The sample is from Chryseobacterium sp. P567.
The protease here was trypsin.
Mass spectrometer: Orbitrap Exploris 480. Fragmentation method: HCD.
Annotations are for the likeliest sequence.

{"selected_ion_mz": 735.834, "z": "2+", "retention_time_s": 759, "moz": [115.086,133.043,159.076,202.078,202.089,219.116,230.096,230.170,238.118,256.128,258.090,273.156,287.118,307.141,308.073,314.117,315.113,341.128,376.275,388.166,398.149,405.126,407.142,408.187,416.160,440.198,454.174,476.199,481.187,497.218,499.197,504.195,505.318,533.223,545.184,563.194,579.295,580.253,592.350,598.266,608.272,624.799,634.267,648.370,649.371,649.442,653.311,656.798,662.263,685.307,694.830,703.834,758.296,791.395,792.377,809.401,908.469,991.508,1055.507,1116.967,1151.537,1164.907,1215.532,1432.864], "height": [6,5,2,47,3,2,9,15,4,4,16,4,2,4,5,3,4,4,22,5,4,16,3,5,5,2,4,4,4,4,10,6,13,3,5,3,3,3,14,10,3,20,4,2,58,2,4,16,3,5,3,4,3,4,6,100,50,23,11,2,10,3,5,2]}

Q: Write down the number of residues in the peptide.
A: Number of residues: 11.

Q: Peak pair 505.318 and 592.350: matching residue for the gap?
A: The peaks are 87.032 apart, matching serine (S) with residue mass 87.032.

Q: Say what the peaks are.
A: 133.043 (imm. C(cam)), 159.076 (b2), 230.096 (internal PC(cam)-CO), 230.170 (whole tag), 238.118 (b3-H2O), 256.128 (b3), 258.090 (internal PC(cam)), 308.073 (internal C(cam)M(ox)), 315.113 (internal GPC(cam)), 376.275 (y1), 388.166 (a4), 398.149 (b4-H2O), 405.126 (internal PC(cam)M(ox)), 407.142 (internal C(cam)M(ox)V), 416.160 (b4), 499.197 (b5-CH4SO), 504.195 (internal PC(cam)M(ox)V), 505.318 (y2), 545.184 (b5-H2O), 563.194 (b5), 592.350 (y3), 598.266 (b6-CH4SO), 608.272 (y8++), 624.799 (y9-CH4SO++), 634.267 (a6), 649.371 (y4), 653.311 (y10-CH4SO++), 656.798 (y9++), 662.263 (b6), 685.307 (y10++), 703.834 (p-CH4SO++), 758.296 (b7-CH4SO), 791.395 (y5-H2O), 792.377 (y5-NH3), 809.401 (y5), 908.469 (y6), 991.508 (y7-CH4SO), 1055.507 (y7), 1151.537 (y8-CH4SO), 1215.532 (y8)

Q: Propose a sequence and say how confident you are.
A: TGPC(cam)M(ox)VC(cam)GSEK(tmt)
Conf.: 99%

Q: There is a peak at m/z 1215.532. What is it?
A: The annotation at m/z 1215.532 is y8, which stands for the last 8 residues (CMVCGSEK), charge 1+.

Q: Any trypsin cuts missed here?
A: None were missed.